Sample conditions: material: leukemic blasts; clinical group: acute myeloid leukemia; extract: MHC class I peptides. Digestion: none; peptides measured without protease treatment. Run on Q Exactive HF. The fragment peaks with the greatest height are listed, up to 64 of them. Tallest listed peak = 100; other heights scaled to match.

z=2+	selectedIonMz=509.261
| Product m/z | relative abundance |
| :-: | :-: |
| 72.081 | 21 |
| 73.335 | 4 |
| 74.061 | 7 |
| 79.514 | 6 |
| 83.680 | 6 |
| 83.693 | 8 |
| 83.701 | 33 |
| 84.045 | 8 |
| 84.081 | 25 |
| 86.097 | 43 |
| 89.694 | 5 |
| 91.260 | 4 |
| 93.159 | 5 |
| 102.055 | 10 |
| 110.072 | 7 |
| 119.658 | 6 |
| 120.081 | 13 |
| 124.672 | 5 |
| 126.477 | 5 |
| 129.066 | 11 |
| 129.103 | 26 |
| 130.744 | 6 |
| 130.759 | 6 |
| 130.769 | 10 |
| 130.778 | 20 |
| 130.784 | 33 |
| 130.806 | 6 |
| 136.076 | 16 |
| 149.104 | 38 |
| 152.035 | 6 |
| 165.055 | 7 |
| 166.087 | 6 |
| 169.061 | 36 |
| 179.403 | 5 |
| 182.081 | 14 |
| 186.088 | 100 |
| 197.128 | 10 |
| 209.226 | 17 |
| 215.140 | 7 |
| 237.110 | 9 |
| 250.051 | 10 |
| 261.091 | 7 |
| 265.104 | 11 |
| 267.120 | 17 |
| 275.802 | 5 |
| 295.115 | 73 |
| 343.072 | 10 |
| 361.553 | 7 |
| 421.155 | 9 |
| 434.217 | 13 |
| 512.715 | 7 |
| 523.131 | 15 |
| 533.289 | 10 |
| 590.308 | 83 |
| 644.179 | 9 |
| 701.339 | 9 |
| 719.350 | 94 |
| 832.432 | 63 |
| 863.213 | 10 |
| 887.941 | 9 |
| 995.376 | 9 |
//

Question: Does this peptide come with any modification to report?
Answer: No, nothing to report.

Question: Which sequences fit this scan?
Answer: GQIEGVRQM (prob. 0.99)

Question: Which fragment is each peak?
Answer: 434.217 -> y3, 533.289 -> y4, 590.308 -> y5, 719.350 -> y6, 832.432 -> y7, 186.088 -> b2, 261.091 -> y2-17, 701.339 -> y6-18, 169.061 -> b2-17, 72.081 -> immonium V, 84.045 -> immonium E-18, 86.097 -> immonium L/I, 102.055 -> immonium E

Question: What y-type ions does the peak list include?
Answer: y3, y4, y5, y6 and y7.

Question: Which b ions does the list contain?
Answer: b2.